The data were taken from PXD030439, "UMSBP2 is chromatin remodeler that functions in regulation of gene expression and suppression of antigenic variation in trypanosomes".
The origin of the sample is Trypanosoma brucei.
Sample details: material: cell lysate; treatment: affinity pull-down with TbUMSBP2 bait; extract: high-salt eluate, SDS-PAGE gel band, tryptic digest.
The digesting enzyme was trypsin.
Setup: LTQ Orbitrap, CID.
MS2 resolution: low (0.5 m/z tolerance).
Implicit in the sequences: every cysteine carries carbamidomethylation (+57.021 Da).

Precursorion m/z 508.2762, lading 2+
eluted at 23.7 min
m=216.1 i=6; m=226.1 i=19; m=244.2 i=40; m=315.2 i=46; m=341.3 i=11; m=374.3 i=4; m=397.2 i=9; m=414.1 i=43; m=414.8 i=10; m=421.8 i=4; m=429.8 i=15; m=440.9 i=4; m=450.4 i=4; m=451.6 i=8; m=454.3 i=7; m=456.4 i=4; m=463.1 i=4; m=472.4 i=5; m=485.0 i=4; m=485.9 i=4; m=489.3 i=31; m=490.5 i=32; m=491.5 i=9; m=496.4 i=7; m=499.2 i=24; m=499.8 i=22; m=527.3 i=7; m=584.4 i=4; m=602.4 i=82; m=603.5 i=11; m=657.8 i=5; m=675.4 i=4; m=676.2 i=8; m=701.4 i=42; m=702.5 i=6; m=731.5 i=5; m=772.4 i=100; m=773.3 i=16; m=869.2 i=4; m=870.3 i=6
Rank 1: NEAVLDINK
P(correct): 99%
Runners-up: none
Modifications: none; Chemical formula: C43H74N12O16; Backbone bonds with an ion: 5 of 8; Source protein: Trypanothione reductase (TPR, P39051); Position in protein: 100-108
Peak labels:
m=216.1 i=6 a2; m=226.1 i=19 b2-H2O; m=244.2 i=40 b2; m=315.2 i=46 b3; m=341.3 i=11 n/a; m=374.3 i=4 y3; m=397.2 i=9 b4-NH3; m=414.1 i=43 b4; m=414.8 i=10 n/a; m=421.8 i=4 n/a; m=429.8 i=15 n/a; m=440.9 i=4 n/a; m=450.4 i=4 n/a; m=451.6 i=8 n/a; m=454.3 i=7 n/a; m=456.4 i=4 n/a; m=463.1 i=4 n/a; m=472.4 i=5 y4-NH3; m=485.0 i=4 n/a; m=485.9 i=4 n/a; m=489.3 i=31 y4; m=490.5 i=32 n/a; m=491.5 i=9 n/a; m=496.4 i=7 n/a; m=499.2 i=24 parent-H2O^2; m=499.8 i=22 n/a; m=527.3 i=7 b5; m=584.4 i=4 y5-H2O; m=602.4 i=82 y5; m=603.5 i=11 y5 iso1; m=657.8 i=5 n/a; m=675.4 i=4 n/a; m=676.2 i=8 n/a; m=701.4 i=42 y6; m=702.5 i=6 y6 iso1; m=731.5 i=5 n/a; m=772.4 i=100 y7; m=773.3 i=16 y7 iso1; m=869.2 i=4 n/a; m=870.3 i=6 n/a